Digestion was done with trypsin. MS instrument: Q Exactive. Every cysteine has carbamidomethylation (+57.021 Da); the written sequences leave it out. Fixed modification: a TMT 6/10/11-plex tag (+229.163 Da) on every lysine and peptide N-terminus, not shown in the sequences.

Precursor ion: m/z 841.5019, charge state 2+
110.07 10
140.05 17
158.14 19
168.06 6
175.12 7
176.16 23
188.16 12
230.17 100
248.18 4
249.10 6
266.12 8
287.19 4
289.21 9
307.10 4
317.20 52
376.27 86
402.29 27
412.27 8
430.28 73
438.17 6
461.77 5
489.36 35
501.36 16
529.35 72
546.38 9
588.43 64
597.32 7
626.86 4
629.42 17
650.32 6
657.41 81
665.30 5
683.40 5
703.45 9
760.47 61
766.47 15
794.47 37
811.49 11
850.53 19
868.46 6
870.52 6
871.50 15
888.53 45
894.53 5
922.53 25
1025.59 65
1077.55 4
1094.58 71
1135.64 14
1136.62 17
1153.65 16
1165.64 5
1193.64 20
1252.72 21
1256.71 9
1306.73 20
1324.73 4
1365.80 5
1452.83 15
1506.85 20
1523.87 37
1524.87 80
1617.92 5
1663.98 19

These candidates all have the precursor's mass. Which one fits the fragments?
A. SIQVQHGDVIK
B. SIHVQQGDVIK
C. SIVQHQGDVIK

Option C. Matched b and y ion counts: 19 for A, 19 for B and 23 for C.

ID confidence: secure
Explained peaks: 110.07 (imm H); 230.17 (cleaved tag); 266.12 (int. QH); 289.21 (a1); 317.20 (b1); 376.27 (y1); 402.29 (a2); 412.27 (b2-18); 430.28 (b2); 438.17 (int. HQGD); 461.77 (b6^2); 489.36 (y2); 501.36 (a3); 529.35 (b3); 588.43 (y3); 597.32 (b9^2); 626.86 (y9^2); 629.42 (a4); 657.41 (b4); 683.40 (y10^2); 703.45 (y4); 760.47 (y5); 766.47 (a5); 794.47 (b5); 870.52 (y6-18); 871.50 (y6-17); 888.53 (y6); 894.53 (a6); 922.53 (b6); 1025.59 (y7); 1077.55 (b8-17); 1094.58 (b8); 1135.64 (y8-18); 1136.62 (y8-17); 1153.65 (y8); 1165.64 (a9); 1193.64 (b9); 1252.72 (y9); 1306.73 (b10); 1365.80 (y10)